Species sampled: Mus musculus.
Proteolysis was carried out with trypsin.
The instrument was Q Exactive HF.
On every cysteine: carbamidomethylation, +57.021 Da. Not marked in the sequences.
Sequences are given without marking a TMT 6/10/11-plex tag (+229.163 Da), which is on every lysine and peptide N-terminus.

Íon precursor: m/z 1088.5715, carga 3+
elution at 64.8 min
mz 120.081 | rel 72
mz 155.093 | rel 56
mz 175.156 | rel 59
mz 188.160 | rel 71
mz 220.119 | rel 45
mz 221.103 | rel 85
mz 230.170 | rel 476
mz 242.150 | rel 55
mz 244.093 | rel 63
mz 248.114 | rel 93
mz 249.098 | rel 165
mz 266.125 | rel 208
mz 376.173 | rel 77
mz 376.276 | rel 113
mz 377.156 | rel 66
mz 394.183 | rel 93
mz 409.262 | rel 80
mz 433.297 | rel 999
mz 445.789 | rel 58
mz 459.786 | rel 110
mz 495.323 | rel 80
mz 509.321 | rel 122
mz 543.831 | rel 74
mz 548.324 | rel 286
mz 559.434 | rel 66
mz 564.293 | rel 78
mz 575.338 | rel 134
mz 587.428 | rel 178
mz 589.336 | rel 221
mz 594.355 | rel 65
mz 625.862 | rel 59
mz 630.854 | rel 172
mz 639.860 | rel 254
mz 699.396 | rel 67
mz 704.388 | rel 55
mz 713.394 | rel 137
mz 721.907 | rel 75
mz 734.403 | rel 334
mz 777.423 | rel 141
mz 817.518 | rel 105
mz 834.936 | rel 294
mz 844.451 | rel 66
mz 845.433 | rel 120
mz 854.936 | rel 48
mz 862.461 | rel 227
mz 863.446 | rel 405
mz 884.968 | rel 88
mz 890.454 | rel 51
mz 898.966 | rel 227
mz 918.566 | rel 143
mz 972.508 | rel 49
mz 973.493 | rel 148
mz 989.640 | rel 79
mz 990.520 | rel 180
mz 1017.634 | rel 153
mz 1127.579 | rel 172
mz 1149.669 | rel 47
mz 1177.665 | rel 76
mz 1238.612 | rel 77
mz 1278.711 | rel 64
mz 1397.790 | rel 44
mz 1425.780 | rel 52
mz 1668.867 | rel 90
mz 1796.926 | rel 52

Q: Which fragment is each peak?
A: 376.276: y1 +K, 433.297: y2 +G, 548.324: y3 +D, 734.403: y4 +W, 862.461: y5 +Q, 990.520: y6 +Q, 1127.579: y7 +H, 564.293: y7^2, 587.428: b1 +K, 817.518: b3 +TE, 409.262: b3^2, 918.566: b4 +T, 459.786: b4^2, 1017.634: b5 +V, 509.321: b5^2, 1177.665: b6 +C, 589.336: b6^2, 1278.711: b7 +T, 639.860: b7^2, 1425.780: b8 +F, 713.394: b8^2, 777.423: b9^2 +Q, 1668.867: b10 +D, 834.936: b10^2, 863.446: b11^2 +G, 1796.926: b12 +A, 898.966: b12^2, 844.451: y5-H2O, 845.433: y5-NH3, 972.508: y6-H2O, 973.493: y6-NH3, 1238.612: y8-NH3, 630.854: b7-H2O^2, 704.388: b8-H2O^2, 854.936: b11-NH3^2, 890.454: b12-NH3^2, 559.434: a1, 989.640: a5, 1149.669: a6, 1397.790: a8, 242.150: internal-GAL, 244.093: internal-QD, 266.125: internal-QH, 394.183: internal-QHQ, 120.081: immonium F, 230.170: intact tag

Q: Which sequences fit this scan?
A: KTETVCTFQDGALVQHQQWDGK (confidence 99%)

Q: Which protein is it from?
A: Fatty acid-binding protein 5 (Fabp5, Q05816), residues 82 to 103.

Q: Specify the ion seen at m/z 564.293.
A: Identity of m/z 564.293: y7^2 - the last 7 residues (HQQWDGK), charge 2+.

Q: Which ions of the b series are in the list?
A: b1, b3, b4, b5, b6, b7, b8, b9, b10, b11 and b12.

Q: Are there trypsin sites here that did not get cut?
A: Cleavage was missed after K1, for a total of 1.